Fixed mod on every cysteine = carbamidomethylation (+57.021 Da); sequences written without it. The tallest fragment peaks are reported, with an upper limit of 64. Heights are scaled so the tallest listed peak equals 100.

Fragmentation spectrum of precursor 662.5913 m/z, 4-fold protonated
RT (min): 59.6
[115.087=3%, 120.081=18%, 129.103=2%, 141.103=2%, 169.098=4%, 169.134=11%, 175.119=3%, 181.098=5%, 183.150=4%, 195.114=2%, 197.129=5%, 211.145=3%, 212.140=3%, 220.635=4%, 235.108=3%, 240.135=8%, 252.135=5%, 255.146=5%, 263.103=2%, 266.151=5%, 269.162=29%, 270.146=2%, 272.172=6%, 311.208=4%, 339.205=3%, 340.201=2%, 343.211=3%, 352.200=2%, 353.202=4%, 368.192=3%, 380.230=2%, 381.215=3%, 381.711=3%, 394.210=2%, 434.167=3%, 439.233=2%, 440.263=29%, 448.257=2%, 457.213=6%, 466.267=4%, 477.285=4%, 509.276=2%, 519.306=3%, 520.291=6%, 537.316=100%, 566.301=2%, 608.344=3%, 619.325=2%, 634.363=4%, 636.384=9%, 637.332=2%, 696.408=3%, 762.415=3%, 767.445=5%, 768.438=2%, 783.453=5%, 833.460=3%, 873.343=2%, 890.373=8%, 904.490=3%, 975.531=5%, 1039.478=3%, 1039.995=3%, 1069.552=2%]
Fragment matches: 115.087 -> a2, 120.081 -> imm F, 141.103 -> int(AP-CO), 169.098 -> int(AP), 169.134 -> int(PV-CO), 175.119 -> y1, 183.150 -> int(PL-CO), 195.114 -> int(PP), 197.129 -> int(PV), 211.145 -> int(PL), 212.140 -> a3, 220.635 -> y4^2+, 235.108 -> int(DF-CO), 240.135 -> b3, 252.135 -> int(PTA-H2O), 255.146 -> y2-NH3, 263.103 -> int(DF), 266.151 -> int(PPA), 269.162 -> y5^2+, 270.146 -> int(PTA), 272.172 -> y2, 311.208 -> a4, 339.205 -> b4, 343.211 -> y3, 368.192 -> int(PAAGA), 434.167 -> int(DFGN), 440.263 -> y4, 457.213 -> int(PLMD), 466.267 -> int(PVPTA), 509.276 -> int(PTAPAA), 520.291 -> y5-NH3, 537.316 -> y5, 608.344 -> b7, 636.384 -> y6, 783.453 -> y7, 904.490 -> b11, 975.531 -> b12, 1069.552 -> y10
Possible identities:
1. AAPVPTAPAAGAPLMDFGNDFVPPAPR [99%]
Protein match: Reticulon-4 (RTN4, Q9NQC3) | Residues: 65-91 | Neutral mass: 2646.336 Da

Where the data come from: Taxon: Homo sapiens. Fragmented by HCD.